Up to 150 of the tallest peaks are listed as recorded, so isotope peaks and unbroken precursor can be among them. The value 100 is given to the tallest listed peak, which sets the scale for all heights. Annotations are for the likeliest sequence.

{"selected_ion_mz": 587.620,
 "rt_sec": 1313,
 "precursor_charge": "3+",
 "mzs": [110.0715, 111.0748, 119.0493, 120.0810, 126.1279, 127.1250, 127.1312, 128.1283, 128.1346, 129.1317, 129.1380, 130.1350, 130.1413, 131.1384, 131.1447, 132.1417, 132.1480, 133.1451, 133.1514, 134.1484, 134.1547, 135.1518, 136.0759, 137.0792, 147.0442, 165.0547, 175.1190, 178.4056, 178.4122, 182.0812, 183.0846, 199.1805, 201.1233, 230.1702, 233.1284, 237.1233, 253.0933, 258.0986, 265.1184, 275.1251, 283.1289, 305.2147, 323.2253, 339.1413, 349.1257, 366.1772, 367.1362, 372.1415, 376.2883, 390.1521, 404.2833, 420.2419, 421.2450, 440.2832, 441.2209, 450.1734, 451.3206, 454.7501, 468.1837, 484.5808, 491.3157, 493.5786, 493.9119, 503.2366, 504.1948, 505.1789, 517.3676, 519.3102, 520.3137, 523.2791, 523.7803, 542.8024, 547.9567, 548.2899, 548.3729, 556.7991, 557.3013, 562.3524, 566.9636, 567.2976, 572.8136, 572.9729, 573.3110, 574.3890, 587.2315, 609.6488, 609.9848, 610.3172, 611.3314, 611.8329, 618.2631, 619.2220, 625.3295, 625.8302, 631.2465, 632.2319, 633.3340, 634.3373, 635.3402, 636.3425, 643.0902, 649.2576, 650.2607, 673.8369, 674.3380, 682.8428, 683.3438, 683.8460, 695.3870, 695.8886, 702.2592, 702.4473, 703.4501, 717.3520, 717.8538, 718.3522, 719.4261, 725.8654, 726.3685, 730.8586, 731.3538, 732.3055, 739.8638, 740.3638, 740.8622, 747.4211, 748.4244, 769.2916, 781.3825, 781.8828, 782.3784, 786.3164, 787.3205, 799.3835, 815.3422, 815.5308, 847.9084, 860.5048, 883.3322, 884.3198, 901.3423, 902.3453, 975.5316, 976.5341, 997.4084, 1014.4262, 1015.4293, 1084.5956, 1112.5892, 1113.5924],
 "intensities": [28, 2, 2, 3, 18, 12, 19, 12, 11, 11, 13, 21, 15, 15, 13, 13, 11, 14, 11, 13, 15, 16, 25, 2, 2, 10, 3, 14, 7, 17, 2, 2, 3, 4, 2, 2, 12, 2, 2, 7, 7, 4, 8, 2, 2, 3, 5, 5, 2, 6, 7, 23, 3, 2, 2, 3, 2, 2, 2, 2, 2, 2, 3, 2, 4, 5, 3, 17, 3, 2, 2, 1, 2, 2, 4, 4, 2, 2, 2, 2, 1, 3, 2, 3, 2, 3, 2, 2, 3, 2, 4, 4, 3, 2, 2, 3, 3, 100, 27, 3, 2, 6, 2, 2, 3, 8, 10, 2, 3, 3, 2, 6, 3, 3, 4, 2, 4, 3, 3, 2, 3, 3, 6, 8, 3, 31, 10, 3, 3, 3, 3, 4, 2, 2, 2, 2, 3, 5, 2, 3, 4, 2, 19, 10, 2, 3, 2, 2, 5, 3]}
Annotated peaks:
m/z 182.0812: y1
m/z 283.1289: y2
m/z 649.2576: y5
m/z 786.3164: y6
m/z 901.3423: y7
m/z 1014.4262: y8
m/z 420.2419: b1
m/z 519.3102: b2
m/z 634.3373: b3
m/z 747.4211: b4
m/z 860.5048: b5
m/z 975.5316: b6
m/z 1112.5892: b7
m/z 556.7991: b7^2
m/z 625.3295: b8^2
m/z 682.8428: b9^2
m/z 739.8638: b10^2
m/z 265.1184: y2-H2O
m/z 631.2465: y5-H2O
m/z 632.2319: y5-NH3
m/z 769.2916: y6-NH3
m/z 883.3322: y7-H2O
m/z 884.3198: y7-NH3
m/z 997.4084: y8-NH3
m/z 673.8369: b9-H2O^2
m/z 730.8586: b10-H2O^2
m/z 731.3538: b10-NH3^2
m/z 781.3825: b11-H2O^2
m/z 491.3157: a2
m/z 719.4261: a4
m/z 1084.5956: a7
m/z 253.0933: internal-DH
m/z 275.1251: internal-HH
m/z 366.1772: internal-IDH
m/z 367.1362: internal-HDN
m/z 390.1521: internal-DHH
m/z 468.1837: internal-HDNT
m/z 503.2366: internal-IDHH
m/z 504.1948: internal-HHDN
m/z 505.1789: internal-DHHD
m/z 110.0715: H immonium
m/z 136.0759: Y immonium
m/z 305.2147: tag ion
m/z 126.1279: reporter ion
m/z 127.1250: reporter ion
m/z 127.1312: reporter ion
m/z 128.1283: reporter ion
m/z 128.1346: reporter ion
m/z 129.1317: reporter ion
m/z 129.1380: reporter ion
m/z 130.1350: reporter ion
m/z 130.1413: reporter ion
m/z 131.1384: reporter ion
m/z 131.1447: reporter ion
m/z 132.1417: reporter ion
m/z 132.1480: reporter ion
m/z 133.1451: reporter ion
m/z 133.1514: reporter ion
m/z 134.1484: reporter ion
m/z 134.1547: reporter ion
m/z 135.1518: reporter ion
m/z 111.0748: H immonium isotope
m/z 137.0792: Y immonium isotope
m/z 183.0846: y1 isotope
m/z 421.2450: b1 isotope
m/z 520.3137: b2 isotope
m/z 557.3013: b7^2 isotope
m/z 625.8302: b8^2 isotope
m/z 635.3402: b3 isotope
m/z 636.3425: b3 2nd isotope
m/z 650.2607: y5 isotope
m/z 683.3438: b9^2 isotope
m/z 683.8460: b9^2 2nd isotope
m/z 740.3638: b10^2 isotope
m/z 740.8622: b10^2 2nd isotope
m/z 748.4244: b4 isotope
m/z 781.8828: b11-H2O^2 isotope
m/z 782.3784: b11-H2O^2 2nd isotope
m/z 787.3205: y6 isotope
m/z 902.3453: y7 isotope
m/z 976.5341: b6 isotope
m/z 1015.4293: y8 isotope
m/z 1113.5924: b7 isotope
Sequence: (tmtpro)-DVDIIDHHDNTY
Match confidence: secure, 99%
Theoretical neutral mass: 1759.8338 Da
Intensity explained: 79%
Backbone bonds with an ion: 11 of 11
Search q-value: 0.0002
From protein: Filamin-A (FLNA, P21333)
Observed mass: 1759.838 Da
Peptide ends: one end was not made by the enzyme

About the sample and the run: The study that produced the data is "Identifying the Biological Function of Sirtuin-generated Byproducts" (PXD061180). The specimen is from Homo sapiens. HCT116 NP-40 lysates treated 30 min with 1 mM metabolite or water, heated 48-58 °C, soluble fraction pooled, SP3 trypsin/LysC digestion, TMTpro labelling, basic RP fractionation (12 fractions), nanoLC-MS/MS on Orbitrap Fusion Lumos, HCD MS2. Sample conditions: strain: HCT116; material: cell lysate; extract: soluble fraction after 48-58 °C heat gradient; multiplexed treatments: water control, O-acetyl-ADP-ribose, ADP-ribose, nicotinamide, NAD, AMP (1 mM each). Digest: trypsin. Instrument = Orbitrap Fusion Lumos; fragmentation = HCD.